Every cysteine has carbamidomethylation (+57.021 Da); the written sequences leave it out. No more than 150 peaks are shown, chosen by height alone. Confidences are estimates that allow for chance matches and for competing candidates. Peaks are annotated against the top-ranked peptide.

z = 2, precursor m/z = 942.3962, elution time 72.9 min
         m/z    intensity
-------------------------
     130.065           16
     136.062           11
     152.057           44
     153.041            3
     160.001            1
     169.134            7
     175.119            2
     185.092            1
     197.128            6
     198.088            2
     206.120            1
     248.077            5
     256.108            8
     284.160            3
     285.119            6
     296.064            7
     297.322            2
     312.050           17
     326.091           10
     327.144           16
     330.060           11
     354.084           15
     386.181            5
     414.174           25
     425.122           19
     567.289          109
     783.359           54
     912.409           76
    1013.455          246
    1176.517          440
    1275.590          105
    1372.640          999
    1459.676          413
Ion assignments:
y1 +R 175.119
y5 567.289
y7 +TD 783.359
y8 +E 912.409
y9 +T 1013.455
y10 +Y 1176.517
y11 +V 1275.590
y12 +P 1372.640
y13 +S 1459.676
b2 +S(ph)W 354.084
b3 +A 425.122
b2-98 256.108
b3-98 327.144
b4-98 414.174
a2 326.091
internal PV-28 169.134
internal SP 185.092
internal PV 197.128
internal SPV 284.160
Interpretation: S(ph)WASPVYTETDGTFSR (99%)
Share of listed intensity explained: 95% | Bond coverage: 10 of 15 | From protein: LIM domain only 7 (Lmo7, A0AAQ4VMV9) | Protein positions: 290-305 | Organism: Mus musculus | Neutral mass: 1882.778 Da | Order taken from the database: S1-W2, T10-D11, G12-S15

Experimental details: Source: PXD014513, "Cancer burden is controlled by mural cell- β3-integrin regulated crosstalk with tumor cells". The sample was taken from Mus musculus. Lysis in 8 M urea, dilution to 2 M with HEPES, trypsin digestion, Oasis-HLB desalting, TiO2 phosphopeptide enrichment; LC-MS/MS on Q Exactive Plus. Sample conditions: extract: TiO2 phosphopeptide enrichment. Enzyme: trypsin. These spectra were measured on Q Exactive Plus.